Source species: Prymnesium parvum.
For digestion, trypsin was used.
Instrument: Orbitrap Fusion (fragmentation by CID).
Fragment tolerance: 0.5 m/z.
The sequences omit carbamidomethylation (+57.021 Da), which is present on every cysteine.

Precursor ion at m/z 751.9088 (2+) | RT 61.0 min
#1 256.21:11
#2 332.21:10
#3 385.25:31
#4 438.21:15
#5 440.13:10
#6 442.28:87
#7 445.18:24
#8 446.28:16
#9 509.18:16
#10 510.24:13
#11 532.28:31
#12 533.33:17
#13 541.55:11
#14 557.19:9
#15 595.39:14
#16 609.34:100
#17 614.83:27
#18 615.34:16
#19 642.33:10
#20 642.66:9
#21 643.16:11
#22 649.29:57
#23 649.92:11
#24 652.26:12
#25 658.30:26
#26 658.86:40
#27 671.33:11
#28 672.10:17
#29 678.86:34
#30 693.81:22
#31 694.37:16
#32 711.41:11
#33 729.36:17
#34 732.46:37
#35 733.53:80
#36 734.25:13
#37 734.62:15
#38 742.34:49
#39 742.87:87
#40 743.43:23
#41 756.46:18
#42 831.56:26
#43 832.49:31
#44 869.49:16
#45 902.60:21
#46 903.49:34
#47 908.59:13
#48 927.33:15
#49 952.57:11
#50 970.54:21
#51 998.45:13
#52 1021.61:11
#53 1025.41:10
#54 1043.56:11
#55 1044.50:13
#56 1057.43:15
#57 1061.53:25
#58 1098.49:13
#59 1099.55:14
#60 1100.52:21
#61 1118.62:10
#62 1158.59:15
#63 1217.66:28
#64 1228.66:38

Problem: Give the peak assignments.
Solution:
* 256.21 = b3-H2O+
* 385.25 = y3+
* 442.28 = y4+
* 541.55 = y5+
* 615.34 = y12++
* 642.33 = y6+
* 729.36 = b8-H2O+
* 742.87 = precursor-H2O++
* 756.46 = y7+
* 869.49 = y8+
* 952.57 = y9-H2O+
* 970.54 = y9+
* 1043.56 = b11-H2O+
* 1044.50 = b11-NH3+
* 1057.43 = y10+
* 1061.53 = b11+
* 1100.52 = b12-H2O+
* 1118.62 = b12+
* 1158.59 = y11+

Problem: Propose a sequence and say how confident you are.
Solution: TTAATSTLNTVGPIR (very strong)

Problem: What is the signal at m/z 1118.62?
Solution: mz=1118.62; ion=b12+; description=the first 12 residues (TTAATSTLNTVG), charge 1+

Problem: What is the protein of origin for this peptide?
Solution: Prostaglandin E synthase 2 (AB1Y20_001201, A0AB34KCW6), residues 33 to 47.